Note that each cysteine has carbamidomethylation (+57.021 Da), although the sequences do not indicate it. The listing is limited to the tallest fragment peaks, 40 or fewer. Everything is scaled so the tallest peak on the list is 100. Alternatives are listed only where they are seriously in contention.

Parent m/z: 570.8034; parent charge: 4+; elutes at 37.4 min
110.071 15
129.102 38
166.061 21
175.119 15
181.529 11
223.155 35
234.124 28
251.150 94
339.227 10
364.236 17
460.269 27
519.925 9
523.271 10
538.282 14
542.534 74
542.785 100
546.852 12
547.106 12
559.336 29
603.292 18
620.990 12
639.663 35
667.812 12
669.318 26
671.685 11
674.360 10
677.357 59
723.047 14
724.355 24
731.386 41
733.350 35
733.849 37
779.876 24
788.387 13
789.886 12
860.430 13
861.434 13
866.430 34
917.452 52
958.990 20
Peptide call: LHIGKGVQLECKGEGDVWVR - secure
Formula: C100H162N30O29S; Precursor mass error: +0.0 ppm; Explained intensity: 74%; Source protein: Mothers against decapentaplegic homolog 4 (SMAD4, Q13485); Position in protein: 381-400; Residues whose order the peaks leave open: G4-K5, G6-V7, W18-V19
Annotated peaks: 110.071 immonium H, 175.119 y_1, 223.155 a_2, 251.150 b_2, 364.236 b_3, 460.269 y_3, 523.271 y_9²⁺, 542.534 y_19⁴⁺, 542.785 y_19⁴⁺+i, 559.336 y_4, 603.292 y_10²⁺, 639.663 y_17³⁺, 667.812 y_11²⁺, 674.360 y_5, 677.357 y_18³⁺, 723.047 y_19³⁺, 724.355 y_12²⁺, 731.386 y_6, 779.876 y_13-NH3²⁺, 788.387 y_13²⁺, 860.430 y_7, 861.434 b_16²⁺, 866.430 y_15²⁺, 917.452 y_8, 958.990 y_17²⁺

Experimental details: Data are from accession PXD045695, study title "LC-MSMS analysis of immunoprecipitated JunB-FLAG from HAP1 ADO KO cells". This one is from Homo sapiens. Recorded for this sample: strain: HAP1; material: cells; genotype: ADO knockout, transfected with JUNB-FLAG plasmid; health: chronic myelogenous leukemia derived cell line; treatment: non-targeting control siRNA; dose: 25 nM siRNA; medium: IMDM; extract: JUNB-FLAG immunoprecipitation (Flag-Trap), Arg-C digest. Spectra from Orbitrap Eclipse, fragmentation method HCD.